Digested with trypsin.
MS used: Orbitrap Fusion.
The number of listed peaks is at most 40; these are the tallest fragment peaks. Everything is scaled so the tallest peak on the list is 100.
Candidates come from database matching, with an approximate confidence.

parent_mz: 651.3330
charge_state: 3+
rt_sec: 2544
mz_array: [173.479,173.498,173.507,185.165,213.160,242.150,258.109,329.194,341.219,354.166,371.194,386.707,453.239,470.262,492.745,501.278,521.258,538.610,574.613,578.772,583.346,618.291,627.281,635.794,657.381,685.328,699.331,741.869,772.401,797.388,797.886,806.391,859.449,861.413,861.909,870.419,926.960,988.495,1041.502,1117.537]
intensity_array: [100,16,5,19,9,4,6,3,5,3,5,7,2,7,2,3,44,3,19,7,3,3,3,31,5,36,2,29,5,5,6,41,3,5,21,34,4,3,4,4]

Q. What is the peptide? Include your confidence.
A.
#1 VLQELVNDGPDDRPAGTR 99%

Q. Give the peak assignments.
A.
501.278	y5
657.381	y6
329.194	y6++
772.401	y7
386.707	y7++
492.745	y9++
1041.502	y10
521.258	y10++
578.772	y11++
635.794	y12++
685.328	y13++
741.869	y14++
806.391	y15++
870.419	y16++
926.960	y17++
213.160	b2
341.219	b3
470.262	b4
583.346	b5
627.281	y12-NH3++
797.388	y15-H2O++
861.413	y16-H2O++
861.909	y16-NH3++
453.239	b4-NH3
185.165	a2
242.150	int. LQ
258.109	int. QE
371.194	int. LQE
797.886	y15-H2O++ isotope

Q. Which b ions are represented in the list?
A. b2, b3, b4 and b5.

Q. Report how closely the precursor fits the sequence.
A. A theoretical m/z of 651.3326 puts the error at +0.6 ppm.

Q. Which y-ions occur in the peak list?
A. y5, y6, y7, y9, y10, y11, y12, y13, y14, y15, y16 and y17.

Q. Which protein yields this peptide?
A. PDZ and LIM domain protein 3 (PDLIM3, Q6QGC0), residues 256 to 273; it is shared, with other genes numbering 4.